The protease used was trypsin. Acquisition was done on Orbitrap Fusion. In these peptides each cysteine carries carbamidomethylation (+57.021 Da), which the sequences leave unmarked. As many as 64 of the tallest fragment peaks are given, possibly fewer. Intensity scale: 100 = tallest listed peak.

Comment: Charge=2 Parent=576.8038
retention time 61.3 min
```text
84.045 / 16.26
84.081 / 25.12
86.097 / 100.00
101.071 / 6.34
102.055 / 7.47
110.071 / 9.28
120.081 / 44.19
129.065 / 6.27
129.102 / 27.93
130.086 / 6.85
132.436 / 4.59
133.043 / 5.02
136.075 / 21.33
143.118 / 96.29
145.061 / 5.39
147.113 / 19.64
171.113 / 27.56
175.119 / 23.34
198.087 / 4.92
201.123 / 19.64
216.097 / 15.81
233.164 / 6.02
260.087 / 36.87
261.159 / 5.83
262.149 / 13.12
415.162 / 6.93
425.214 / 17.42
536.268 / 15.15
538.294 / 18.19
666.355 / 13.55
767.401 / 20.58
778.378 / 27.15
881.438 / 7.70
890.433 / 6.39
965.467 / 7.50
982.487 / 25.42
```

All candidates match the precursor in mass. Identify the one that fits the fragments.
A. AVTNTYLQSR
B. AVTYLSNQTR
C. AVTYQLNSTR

Choose A, AVTNTYLQSR. Matches among the b and y ions: 7 for A, 4 for B and 4 for C.

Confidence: 99%
Annotated peaks: {"175.119": "y1", "262.149": "y2", "666.355": "y5", "767.401": "y6", "881.438": "y7", "982.487": "y8", "171.113": "b2", "965.467": "y8-17", "143.118": "a2", "198.087": "int(TN-18)", "201.123": "int(VT)", "216.097": "int(TN)", "84.045": "imm(Q-17)", "86.097": "imm(L/I)", "101.071": "imm(Q)", "136.075": "imm(Y)"}